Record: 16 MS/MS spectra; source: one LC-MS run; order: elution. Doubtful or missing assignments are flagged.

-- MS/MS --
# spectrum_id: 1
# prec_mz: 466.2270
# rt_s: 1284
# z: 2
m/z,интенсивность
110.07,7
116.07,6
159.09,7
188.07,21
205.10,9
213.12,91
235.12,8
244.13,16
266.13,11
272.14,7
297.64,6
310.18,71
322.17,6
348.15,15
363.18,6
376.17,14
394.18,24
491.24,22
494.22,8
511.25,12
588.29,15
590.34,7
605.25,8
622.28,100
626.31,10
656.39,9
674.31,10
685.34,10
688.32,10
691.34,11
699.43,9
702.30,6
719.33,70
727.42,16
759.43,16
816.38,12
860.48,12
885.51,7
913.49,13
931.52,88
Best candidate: MPHQQPPP, fair, 80%
Neutral mass: 930.439 Da
Interpreted peaks: 110.07 Imm-H; 116.07 y1; 213.12 y2; 235.12 internal PH; 266.13 internal HQ; 310.18 y3; 348.15 b3-H2O; 363.18 internal PHQ; 394.18 internal HQQ; 491.24 internal PHQQ; 494.22 b4; 588.29 internal PHQQP; 605.25 b5-NH3; 622.28 b5; 685.34 internal PHQQPP; 691.34 a6; 702.30 b6-NH3; 719.33 b6; 816.38 b7

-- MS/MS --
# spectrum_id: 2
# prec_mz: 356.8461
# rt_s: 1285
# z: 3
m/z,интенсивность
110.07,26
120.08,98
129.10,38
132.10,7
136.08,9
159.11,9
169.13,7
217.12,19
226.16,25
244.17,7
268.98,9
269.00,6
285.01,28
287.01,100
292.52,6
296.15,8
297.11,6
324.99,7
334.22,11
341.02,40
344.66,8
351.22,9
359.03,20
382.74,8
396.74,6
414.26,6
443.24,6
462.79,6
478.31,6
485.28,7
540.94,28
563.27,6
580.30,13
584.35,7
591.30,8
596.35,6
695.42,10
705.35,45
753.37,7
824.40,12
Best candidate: unassigned
Neutral mass: 1067.516 Da

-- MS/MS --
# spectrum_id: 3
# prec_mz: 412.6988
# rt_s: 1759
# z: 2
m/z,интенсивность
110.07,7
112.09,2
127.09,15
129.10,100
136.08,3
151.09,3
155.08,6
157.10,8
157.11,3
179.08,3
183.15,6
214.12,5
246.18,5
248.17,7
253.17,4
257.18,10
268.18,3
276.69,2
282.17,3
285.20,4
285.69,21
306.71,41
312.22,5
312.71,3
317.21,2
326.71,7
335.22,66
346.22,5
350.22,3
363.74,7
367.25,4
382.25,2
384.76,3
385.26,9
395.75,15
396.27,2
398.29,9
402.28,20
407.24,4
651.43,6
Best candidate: no peptide assigned
Neutral mass: 823.383 Da

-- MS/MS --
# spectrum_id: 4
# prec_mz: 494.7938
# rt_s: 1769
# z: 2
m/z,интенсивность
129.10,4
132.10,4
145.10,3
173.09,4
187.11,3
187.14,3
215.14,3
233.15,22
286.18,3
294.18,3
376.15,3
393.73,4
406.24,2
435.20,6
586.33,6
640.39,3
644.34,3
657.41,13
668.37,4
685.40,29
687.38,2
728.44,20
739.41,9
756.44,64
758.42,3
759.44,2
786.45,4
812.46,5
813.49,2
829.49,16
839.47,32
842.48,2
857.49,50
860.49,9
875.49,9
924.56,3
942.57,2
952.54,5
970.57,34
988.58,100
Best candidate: KTREAVATL, firm, 98%
Monoisotopic mass: 987.5713 Da
Protein match: Cohesin subunit SA-1 (STAG1, Q8WVM7)
Species: Homo sapiens
Neutral mass: 987.573 Da
Interpreted peaks: 132.10 y1; 145.10 internal AT-CO; 173.09 internal AT; 215.14 y2-H2O; 233.15 y2; 286.18 y3-H2O; 586.33 b5; 668.37 b6-NH3; 685.40 b6; 728.44 a7; 739.41 b7-NH3; 756.44 b7; 759.44 y7; 829.49 a8; 839.47 b8-H2O; 842.48 y8-H2O; 857.49 b8; 860.49 y8; 988.58 prec

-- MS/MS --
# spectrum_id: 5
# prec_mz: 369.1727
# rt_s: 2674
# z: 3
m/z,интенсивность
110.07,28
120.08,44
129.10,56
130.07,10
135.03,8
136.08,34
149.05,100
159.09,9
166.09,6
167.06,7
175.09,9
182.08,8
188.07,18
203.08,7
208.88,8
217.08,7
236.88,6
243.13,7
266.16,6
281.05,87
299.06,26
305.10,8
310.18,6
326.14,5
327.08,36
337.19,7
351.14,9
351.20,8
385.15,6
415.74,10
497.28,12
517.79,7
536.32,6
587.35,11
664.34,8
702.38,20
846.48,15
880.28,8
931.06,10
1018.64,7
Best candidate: unassigned
Neutral mass: 1104.496 Da

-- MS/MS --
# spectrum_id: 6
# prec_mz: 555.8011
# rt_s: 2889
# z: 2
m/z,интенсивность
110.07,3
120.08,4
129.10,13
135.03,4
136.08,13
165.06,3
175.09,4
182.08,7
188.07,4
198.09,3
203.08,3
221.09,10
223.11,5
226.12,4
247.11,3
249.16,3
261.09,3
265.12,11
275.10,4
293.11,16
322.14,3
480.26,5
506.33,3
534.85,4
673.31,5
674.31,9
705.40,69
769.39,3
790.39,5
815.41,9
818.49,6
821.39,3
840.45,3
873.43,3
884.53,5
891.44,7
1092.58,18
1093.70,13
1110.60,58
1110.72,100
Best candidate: EYIPKGTRF, fair, 75%
Neutral mass: 1109.588 Da
Interpreted peaks: 120.08 Imm-F; 136.08 Imm-Y; 265.12 a2; 275.10 b2-H2O; 293.11 b2; 480.26 y4; 705.40 y6; 818.49 y7; 1110.60 prec

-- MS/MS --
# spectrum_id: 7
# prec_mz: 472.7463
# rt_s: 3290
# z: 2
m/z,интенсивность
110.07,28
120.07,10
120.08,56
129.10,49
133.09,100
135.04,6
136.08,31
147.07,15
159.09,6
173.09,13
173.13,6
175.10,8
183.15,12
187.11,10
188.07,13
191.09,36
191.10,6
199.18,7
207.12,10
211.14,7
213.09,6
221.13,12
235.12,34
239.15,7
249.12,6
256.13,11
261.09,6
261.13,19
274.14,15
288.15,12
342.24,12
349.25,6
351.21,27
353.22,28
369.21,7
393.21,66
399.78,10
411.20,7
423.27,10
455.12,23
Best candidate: not identified
Neutral mass: 943.478 Da

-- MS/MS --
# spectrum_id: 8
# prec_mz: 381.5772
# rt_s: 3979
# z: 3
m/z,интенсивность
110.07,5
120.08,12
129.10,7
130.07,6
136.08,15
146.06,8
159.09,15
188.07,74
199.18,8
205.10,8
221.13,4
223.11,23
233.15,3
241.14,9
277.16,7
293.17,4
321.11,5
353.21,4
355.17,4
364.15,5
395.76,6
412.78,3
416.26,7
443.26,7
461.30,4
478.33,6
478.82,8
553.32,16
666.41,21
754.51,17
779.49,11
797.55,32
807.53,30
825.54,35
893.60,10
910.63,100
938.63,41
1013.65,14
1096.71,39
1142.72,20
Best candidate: RLRLSKALW, fair, 80%
Neutral mass: 1141.710 Da
Interpreted peaks: 159.09 Imm-W; 205.10 y1; 461.30 b8-NH3++; 754.51 b6; 797.55 a7; 807.53 b7-H2O; 825.54 b7; 910.63 a8; 938.63 b8; 1142.72 prec

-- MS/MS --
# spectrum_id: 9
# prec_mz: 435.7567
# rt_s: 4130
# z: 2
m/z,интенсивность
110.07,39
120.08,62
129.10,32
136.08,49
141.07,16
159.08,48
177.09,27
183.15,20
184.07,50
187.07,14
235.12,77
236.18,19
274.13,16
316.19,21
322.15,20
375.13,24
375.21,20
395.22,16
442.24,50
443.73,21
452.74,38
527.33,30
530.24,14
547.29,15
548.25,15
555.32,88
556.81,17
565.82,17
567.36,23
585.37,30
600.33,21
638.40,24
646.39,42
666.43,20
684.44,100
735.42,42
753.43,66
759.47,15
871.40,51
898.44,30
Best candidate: DAVRIPTV, good, 90%
Monoisotopic mass: 869.4971 Da
Protein match: NHS-like protein 3 (NHSL3, Q9P206)
Species: Homo sapiens
Neutral mass: 869.499 Da
Interpreted peaks: 159.08 a2; 187.07 b2; 316.19 y3; 442.24 b4; 527.33 a5; 555.32 b5; 567.36 y5-H2O; 585.37 y5; 666.43 y6-H2O; 684.44 y6; 735.42 b7-H2O; 753.43 b7

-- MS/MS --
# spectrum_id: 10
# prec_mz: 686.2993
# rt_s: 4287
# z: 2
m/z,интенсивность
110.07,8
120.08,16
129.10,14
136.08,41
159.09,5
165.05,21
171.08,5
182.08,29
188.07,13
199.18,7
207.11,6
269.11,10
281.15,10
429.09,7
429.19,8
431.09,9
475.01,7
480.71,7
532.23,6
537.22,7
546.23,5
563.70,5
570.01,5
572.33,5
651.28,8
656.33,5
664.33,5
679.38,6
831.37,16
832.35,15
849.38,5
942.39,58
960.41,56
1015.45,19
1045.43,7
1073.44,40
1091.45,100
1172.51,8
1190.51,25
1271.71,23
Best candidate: ESDSIHYQMVY, good, 95%
Monoisotopic mass: 1370.5813 Da
Protein match: ER membrane protein complex subunit 1 (EMC1, Q8N766)
Species: Homo sapiens
Neutral mass: 1370.584 Da
Interpreted peaks: 110.07 Imm-H; 136.08 Imm-Y; 182.08 y1; 281.15 y2; 429.19 internal HYQ; 480.71 b8++; 532.23 b5; 537.22 b9-H2O++; 546.23 b9++; 651.28 b6-H2O; 832.35 b7; 942.39 b8-H2O; 960.41 b8; 1073.44 b9-H2O; 1091.45 b9; 1172.51 b10-H2O; 1190.51 b10

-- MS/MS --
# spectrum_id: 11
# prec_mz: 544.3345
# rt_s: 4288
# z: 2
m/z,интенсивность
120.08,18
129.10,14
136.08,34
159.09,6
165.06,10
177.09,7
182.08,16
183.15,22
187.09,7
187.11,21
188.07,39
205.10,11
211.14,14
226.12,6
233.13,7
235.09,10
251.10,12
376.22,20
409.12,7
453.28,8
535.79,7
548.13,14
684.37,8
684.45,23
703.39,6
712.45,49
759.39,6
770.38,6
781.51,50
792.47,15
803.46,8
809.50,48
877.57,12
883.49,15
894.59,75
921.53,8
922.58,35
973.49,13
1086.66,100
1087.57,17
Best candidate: not identified
Neutral mass: 1086.654 Da

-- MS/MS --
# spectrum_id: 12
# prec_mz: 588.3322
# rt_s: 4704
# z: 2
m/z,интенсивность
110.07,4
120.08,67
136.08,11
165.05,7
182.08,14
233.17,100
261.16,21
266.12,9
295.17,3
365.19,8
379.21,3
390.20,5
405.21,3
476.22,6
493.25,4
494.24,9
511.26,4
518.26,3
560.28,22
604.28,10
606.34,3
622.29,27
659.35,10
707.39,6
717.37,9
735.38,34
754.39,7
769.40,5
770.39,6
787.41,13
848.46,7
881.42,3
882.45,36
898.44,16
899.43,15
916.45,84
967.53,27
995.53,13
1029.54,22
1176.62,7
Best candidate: not identified
Neutral mass: 1174.650 Da
Several fragments fit a peptide of similar m/z: FLEQVHQLY (2+, m/z 588.81): 182.08 y1; 261.16 b2; 295.17 y2; 390.20 b3; 518.26 b4; 560.28 y4; 659.35 y5; 754.39 b6; 787.41 y6; 882.45 b7; 916.45 y7; 995.53 b8; 1029.54 y8

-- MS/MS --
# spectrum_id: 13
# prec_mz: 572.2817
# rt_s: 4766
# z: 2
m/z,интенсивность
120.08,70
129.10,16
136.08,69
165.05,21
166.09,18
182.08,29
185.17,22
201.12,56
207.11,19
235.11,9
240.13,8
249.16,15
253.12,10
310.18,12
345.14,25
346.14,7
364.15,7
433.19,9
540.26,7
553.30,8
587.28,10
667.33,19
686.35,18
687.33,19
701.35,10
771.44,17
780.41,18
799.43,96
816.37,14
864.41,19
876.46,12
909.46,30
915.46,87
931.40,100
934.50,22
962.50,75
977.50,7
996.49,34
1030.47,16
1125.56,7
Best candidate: FSEIDLEKY, firm, 98%
Monoisotopic mass: 1142.5496 Da
Protein match: Dihydrofolate reductase 2, mitochondrial (DHFR2, Q86XF0)
Species: Homo sapiens
Neutral mass: 1142.549 Da
Interpreted peaks: 120.08 Imm-F; 136.08 Imm-Y; 182.08 y1; 207.11 a2; 235.11 b2; 310.18 y2; 346.14 b3-H2O; 364.15 b3; 667.33 y5; 780.41 y6; 816.37 b7-H2O; 909.46 y7; 996.49 y8

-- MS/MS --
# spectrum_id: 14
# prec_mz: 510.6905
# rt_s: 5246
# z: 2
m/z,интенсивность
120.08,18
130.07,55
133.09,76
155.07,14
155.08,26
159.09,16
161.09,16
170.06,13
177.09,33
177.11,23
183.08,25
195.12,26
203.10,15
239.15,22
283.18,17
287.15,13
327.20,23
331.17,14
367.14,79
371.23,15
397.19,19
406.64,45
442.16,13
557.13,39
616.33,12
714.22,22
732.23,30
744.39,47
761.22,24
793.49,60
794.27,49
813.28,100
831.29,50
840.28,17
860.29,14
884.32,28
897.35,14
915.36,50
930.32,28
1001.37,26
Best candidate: not identified
Neutral mass: 1019.366 Da

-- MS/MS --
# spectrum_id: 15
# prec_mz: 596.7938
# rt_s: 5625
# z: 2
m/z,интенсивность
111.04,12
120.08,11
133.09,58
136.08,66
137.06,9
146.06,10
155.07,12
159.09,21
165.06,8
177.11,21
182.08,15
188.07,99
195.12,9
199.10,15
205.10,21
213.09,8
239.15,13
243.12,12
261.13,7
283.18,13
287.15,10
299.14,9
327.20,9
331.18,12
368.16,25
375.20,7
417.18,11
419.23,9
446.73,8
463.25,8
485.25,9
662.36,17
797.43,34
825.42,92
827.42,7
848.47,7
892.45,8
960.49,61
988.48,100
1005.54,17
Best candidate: SAARLYYYW, fair, 75%
Neutral mass: 1191.573 Da
Interpreted peaks: 136.08 Imm-Y; 159.09 Imm-W; 205.10 y1; 368.16 y2; 662.36 b6; 797.43 a7; 825.42 b7; 960.49 a8; 988.48 b8

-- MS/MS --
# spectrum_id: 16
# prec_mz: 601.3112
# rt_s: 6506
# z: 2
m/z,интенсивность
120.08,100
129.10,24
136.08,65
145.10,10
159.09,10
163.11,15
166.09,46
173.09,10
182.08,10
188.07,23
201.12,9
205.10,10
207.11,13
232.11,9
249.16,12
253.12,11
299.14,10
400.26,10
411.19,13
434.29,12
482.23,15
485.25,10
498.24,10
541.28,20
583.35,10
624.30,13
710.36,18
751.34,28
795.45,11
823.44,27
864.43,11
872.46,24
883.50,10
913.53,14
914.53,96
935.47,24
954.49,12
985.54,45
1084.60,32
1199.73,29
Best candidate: no reliable match
Neutral mass: 1200.608 Da

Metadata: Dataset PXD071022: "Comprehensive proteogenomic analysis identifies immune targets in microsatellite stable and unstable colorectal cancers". Sample origin: Homo sapiens. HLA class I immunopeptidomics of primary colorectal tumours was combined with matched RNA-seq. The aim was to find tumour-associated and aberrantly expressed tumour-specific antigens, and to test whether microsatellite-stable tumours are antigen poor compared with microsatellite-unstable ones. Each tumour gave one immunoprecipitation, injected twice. The samples were not digested with a protease. Source instrument: Orbitrap Ascend.